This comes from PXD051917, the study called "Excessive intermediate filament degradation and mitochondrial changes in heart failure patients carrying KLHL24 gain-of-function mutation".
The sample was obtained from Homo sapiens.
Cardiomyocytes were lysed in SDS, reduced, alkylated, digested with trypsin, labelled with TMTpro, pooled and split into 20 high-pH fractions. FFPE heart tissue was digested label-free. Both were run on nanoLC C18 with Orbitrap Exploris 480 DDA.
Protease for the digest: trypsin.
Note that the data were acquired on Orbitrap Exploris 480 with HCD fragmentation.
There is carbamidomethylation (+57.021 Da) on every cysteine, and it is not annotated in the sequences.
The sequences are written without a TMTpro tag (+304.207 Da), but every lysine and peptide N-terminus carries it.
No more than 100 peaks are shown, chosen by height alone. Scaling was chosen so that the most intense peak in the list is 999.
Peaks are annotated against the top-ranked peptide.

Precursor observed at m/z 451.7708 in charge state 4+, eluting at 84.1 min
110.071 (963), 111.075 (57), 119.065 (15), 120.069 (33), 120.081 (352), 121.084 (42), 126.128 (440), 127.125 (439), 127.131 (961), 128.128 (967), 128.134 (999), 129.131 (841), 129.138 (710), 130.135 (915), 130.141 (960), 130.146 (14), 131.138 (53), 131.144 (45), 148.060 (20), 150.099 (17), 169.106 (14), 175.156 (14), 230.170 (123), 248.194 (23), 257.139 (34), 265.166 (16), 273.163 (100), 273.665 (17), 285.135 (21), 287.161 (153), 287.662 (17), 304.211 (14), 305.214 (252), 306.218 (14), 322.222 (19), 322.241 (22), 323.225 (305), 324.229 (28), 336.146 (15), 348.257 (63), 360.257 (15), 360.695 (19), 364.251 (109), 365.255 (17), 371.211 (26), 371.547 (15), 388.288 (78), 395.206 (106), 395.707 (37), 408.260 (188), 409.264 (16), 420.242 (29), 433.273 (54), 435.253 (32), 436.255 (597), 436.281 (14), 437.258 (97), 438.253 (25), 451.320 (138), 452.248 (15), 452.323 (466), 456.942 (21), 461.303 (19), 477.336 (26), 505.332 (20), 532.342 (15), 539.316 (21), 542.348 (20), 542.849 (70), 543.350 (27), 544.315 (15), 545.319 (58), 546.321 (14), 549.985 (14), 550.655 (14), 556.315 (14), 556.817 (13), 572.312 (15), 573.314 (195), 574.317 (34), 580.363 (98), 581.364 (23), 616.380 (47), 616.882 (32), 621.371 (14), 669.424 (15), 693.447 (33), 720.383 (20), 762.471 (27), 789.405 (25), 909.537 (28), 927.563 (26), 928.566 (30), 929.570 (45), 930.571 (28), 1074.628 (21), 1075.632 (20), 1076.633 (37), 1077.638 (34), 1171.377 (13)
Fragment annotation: y6^2+ = 542.849, y7^2+ +F = 616.380, y8^3+ +H = 456.942, b1 +M = 436.255, b2 +H = 573.314, b2^2+ = 287.161, b3 +F = 720.383, b3^2+ = 360.695, a1 = 408.260, a2 = 545.319, int. HF-28 = 257.139, int. HF = 285.135, immonium H = 110.071, immonium F = 120.081, tag ion = 305.214, reporter = 126.128, reporter = 127.125, reporter = 127.131, reporter = 128.128, reporter = 128.134, reporter = 129.131, reporter = 129.138, reporter = 130.135, reporter = 130.141, reporter = 130.146, reporter = 131.138, reporter = 131.144, immonium H 13C = 111.075, immonium F 13C = 121.084, b2^2+ 13C = 287.662, tag ion 13C = 306.218, a1 13C = 409.264, b1 13C = 437.258, y6^2+ 13C = 543.350, a2 13C = 546.321, b2 13C = 574.317, y7^2+ 13C = 616.882
Peptide matches: {"MHFNHRLLK": "80%"}
Measured neutral mass: 1803.054 Da